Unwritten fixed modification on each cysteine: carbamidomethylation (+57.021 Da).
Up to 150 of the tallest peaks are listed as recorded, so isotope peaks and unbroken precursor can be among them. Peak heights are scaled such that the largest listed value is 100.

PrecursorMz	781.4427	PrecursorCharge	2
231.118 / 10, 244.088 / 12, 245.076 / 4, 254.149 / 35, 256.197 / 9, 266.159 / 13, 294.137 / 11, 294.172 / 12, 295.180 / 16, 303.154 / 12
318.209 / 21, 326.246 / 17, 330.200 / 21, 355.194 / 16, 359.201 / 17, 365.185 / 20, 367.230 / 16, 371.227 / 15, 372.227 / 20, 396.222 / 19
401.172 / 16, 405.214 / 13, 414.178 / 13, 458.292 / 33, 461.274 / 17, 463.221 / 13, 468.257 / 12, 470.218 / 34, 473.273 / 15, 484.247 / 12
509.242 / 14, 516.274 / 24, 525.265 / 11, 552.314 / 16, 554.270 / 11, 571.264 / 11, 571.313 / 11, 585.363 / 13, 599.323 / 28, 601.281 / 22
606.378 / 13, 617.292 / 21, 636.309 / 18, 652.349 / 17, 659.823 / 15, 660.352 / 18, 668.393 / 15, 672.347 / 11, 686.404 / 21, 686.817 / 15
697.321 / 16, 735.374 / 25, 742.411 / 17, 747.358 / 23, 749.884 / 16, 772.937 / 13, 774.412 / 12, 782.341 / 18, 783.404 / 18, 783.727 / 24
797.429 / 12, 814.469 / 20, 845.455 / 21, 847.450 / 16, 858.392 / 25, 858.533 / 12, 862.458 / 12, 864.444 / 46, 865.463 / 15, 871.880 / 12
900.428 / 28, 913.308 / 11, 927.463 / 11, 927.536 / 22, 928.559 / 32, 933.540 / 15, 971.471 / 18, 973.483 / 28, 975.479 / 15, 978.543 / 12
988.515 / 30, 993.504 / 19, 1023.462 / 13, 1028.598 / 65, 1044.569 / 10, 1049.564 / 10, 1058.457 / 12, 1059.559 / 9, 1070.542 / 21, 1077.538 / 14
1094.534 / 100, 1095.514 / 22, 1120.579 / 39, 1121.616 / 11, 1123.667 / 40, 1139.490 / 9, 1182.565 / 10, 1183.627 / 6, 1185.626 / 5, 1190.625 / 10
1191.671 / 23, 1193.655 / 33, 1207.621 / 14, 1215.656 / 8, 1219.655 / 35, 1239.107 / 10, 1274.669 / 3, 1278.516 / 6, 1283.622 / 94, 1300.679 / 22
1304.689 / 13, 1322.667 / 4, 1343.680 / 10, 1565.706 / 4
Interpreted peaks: 330.200 y3, 458.292 y4, 686.404 y6, 814.469 y7, 927.536 y8, 1028.598 y9, 1191.671 y10, 371.227 b4, 668.393 y6-H2O, 797.429 y7-NH3, 254.149 b3-H2O, 516.274 b5-H2O, 988.515 b9-NH3, 1215.656 b11-NH3, 772.937 prec-NH3++
Sequences that fit:
  GTLVYTLQEVKPTL [99%]
Modifications: none
Intensity explained: 17%
Bonds covered: 7 of 13
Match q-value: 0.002
From protein: Long-chain-fatty-acid--CoA ligase ACSBG2 (Acsbg2, Q2XU92)
Position in protein: 303-316
Specificity: one end was not made by the enzyme
Residues the ladder does not order: G1-V4, E9-V10, P12-L14

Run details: Species of origin: Mus musculus. Conditions of this sample: material: sperm from caudal epididymis; time: 8 weeks old; multiplexed genotypes: Tmem232 knockout and wild type. The digestion used trypsin. Spectra were acquired on timsTOF Pro. Charge deconvolution was applied to those fragments whose charge was readable.